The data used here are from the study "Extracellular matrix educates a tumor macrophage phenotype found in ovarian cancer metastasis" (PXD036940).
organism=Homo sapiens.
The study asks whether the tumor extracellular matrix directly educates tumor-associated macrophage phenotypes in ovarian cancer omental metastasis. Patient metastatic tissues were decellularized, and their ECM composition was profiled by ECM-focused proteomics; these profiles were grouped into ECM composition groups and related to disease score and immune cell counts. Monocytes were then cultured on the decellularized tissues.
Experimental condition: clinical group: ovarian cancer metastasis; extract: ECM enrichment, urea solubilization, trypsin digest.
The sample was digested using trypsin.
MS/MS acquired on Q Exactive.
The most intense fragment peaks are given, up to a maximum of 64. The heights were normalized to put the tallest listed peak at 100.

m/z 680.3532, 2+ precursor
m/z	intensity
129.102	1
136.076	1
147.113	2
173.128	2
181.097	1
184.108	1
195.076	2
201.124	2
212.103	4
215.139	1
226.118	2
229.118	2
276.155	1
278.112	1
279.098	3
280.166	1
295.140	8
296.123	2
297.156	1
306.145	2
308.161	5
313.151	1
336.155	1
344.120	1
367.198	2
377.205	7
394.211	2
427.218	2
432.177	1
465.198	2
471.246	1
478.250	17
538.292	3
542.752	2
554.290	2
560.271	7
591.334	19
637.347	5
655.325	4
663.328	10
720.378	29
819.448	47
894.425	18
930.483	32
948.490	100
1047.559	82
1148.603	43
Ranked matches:
1) NPTVEVELTTEK	99%
Modified residues: none; Chemical formula: C58H98N14O23; Calculated monoisotopic mass: 1358.6929 Da; Intensity explained: 85%; Backbone bonds with an ion: 10 of 11; From protein: Enolase 1 (ENO1, P00924); Observed mass: 1358.692 Da; Specificity: one end was not made by the enzyme; Residues the ladder does not order: N1-P2
Fragment matches:
y1 +K: 147.113
y2 +E: 276.155
y3 +T: 377.205
y4 +T: 478.250
y5 +L: 591.334
y6 +E: 720.378
y7 +V: 819.448
y8 +E: 948.490
y9 +V: 1047.559
y10 +T: 1148.603
b2 +NP: 212.103
b3 +T: 313.151
y1-H2O: 129.102
y8-H2O: 930.483
b2-NH3: 195.076
b3-H2O: 295.140
b3-NH3: 296.123
b4-H2O: 394.211
a2: 184.108
int(TV-CO): 173.128
int(TV): 201.124
int(LT): 215.139
int(VE): 229.118
int(PTVE): 427.218
int(EVEL): 471.246
int(PTVEVE): 655.325